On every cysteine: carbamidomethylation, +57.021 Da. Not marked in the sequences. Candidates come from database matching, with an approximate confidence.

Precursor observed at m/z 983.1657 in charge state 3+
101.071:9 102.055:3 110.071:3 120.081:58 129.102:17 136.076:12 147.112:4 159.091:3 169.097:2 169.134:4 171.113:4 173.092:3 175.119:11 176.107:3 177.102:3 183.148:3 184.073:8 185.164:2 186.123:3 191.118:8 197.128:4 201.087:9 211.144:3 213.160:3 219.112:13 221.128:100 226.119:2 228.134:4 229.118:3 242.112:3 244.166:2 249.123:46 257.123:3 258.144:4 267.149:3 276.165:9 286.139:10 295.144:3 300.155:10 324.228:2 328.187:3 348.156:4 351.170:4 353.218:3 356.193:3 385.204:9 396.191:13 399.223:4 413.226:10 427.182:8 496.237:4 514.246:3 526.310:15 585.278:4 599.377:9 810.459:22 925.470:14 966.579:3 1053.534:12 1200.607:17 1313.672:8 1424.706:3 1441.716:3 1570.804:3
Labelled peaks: 175.119 is y1+, 276.165 is y2+, 413.226 is y3+, 526.310 is y4+, 810.459 is y8+, 925.470 is y9+, 1053.534 is y10+, 1200.607 is y11+, 1313.672 is y12+, 249.123 is b2+, 396.191 is b3+, 1424.706 is y13-NH3+, 221.128 is a2+, 171.113 is internal-VA, 173.092 is internal-AE-CO, 185.164 is internal-LV-CO, 191.118 is internal-FA-CO, 201.087 is internal-AE, 213.160 is internal-LV, 219.112 is internal-FA, 228.134 is internal-VQ, 229.118 is internal-DL, 257.123 is internal-QQ, 267.149 is internal-FF-CO, 286.139 is internal-GDL, 295.144 is internal-FF, 300.155 is internal-VAE, 328.187 is internal-DLV, 348.156 is internal-FAE, 356.193 is internal-VQQ, 399.223 is internal-VVAE, 101.071 is imm(Q), 102.055 is imm(E), 110.071 is imm(H), 120.081 is imm(F)
Putative IDs: {"TFFAEGDLVVAEVQQLFQDGGAVLHTR": "90%"}
Modifications: none; Precursor error: -4.2 ppm; Backbone bonds with an ion: 11 of 26; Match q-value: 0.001; Source protein: Exosome complex exonuclease Rrp4 (NCU04009, Q1K617); Residues: 201-227; Species: Neurospora crassa; Measured neutral mass: 2946.475 Da; Stretches of unproven order: T1-F2, A4-Q15, G20-V23

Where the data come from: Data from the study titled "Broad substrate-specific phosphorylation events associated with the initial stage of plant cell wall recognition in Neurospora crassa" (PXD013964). This one is from Neurospora crassa. Cleaved with trypsin. MS used: Q Exactive.